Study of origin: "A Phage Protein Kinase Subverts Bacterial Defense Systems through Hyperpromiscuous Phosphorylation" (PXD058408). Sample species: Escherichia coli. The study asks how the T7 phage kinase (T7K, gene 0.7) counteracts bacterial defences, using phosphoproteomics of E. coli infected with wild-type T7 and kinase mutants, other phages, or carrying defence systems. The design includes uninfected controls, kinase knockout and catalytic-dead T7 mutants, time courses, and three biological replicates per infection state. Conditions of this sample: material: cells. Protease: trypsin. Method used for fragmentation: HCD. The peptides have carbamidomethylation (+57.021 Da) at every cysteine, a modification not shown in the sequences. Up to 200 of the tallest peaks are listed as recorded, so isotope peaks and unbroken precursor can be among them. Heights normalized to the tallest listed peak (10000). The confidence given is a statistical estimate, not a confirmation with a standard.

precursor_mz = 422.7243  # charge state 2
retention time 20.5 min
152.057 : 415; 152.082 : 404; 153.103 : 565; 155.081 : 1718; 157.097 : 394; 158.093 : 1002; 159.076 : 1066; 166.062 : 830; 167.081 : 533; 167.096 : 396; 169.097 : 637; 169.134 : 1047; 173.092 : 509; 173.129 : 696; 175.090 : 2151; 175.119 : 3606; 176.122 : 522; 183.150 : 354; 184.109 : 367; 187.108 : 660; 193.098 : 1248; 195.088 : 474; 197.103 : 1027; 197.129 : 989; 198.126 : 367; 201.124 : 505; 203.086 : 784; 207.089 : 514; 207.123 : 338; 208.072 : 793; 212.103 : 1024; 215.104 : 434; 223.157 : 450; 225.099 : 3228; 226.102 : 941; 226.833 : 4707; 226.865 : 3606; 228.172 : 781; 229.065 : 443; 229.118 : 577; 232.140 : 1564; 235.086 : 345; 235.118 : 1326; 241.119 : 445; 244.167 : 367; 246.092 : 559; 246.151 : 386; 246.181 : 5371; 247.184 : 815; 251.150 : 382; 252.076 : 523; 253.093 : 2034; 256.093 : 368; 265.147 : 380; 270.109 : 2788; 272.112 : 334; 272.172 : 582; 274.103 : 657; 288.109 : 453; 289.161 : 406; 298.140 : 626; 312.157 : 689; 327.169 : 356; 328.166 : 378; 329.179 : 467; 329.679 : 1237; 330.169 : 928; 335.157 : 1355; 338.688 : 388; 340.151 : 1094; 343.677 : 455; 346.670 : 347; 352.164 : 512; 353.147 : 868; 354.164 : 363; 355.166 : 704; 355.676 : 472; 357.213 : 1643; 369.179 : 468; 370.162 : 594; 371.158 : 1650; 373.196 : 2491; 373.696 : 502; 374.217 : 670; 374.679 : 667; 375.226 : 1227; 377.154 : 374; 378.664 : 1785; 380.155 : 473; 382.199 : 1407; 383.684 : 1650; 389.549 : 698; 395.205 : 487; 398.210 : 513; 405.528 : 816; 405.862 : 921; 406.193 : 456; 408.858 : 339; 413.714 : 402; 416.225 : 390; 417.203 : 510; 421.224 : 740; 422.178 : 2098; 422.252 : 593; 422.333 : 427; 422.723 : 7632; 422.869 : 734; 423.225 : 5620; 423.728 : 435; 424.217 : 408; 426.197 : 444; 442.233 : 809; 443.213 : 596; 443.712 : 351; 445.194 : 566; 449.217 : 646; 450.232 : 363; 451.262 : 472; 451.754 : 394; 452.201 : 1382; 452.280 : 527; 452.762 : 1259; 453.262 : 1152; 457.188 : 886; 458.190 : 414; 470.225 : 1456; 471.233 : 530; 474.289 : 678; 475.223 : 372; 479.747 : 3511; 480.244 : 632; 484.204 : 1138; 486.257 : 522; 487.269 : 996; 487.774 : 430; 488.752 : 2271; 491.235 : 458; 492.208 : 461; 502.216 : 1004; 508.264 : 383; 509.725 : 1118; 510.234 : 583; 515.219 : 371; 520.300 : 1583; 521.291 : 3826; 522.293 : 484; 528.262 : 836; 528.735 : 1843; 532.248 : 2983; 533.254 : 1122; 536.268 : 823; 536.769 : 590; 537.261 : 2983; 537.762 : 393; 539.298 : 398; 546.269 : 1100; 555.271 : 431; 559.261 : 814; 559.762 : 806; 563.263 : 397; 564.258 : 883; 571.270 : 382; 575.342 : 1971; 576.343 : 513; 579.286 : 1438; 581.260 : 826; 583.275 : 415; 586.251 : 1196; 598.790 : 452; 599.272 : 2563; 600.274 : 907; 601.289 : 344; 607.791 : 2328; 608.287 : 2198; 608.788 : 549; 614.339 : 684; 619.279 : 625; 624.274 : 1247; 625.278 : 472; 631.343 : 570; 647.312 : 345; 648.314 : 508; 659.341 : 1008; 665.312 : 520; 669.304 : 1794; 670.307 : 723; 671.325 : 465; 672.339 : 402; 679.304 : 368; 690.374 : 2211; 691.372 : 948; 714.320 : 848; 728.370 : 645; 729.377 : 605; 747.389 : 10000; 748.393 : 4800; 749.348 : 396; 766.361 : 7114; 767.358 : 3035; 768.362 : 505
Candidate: PGDTVEVK (0.99)
Modified residues: none | Formula: C36H61N9O14 | Theoretical neutral mass: 843.4338 Da | Error: +0.3 ppm | Intensity explained: 29% | Neutral mass: 843.434 Da
Identified fragments: {"155.081": "b2", "228.172": "y2-18", "246.181": "y2", "247.184": "y2+i", "256.093": "internal GDT-18", "270.109": "b3", "274.103": "internal GDT", "312.157": "internal TVE-18", "330.169": "internal TVE", "353.147": "b4-18", "357.213": "y3-18", "371.158": "b4", "375.226": "y3", "413.714": "precursor-18^2", "422.723": "precursor^2", "423.225": "precursor^2+i", "423.728": "precursor^2+2i", "442.233": "a5", "445.194": "internal DTVE", "470.225": "b5", "471.233": "b5+i", "474.289": "y4", "571.270": "a6", "575.342": "y5", "576.343": "y5+i", "581.260": "b6-18", "599.272": "b6", "600.274": "b6+i", "690.374": "y6", "691.372": "y6+i", "747.389": "y7", "748.393": "y7+i"}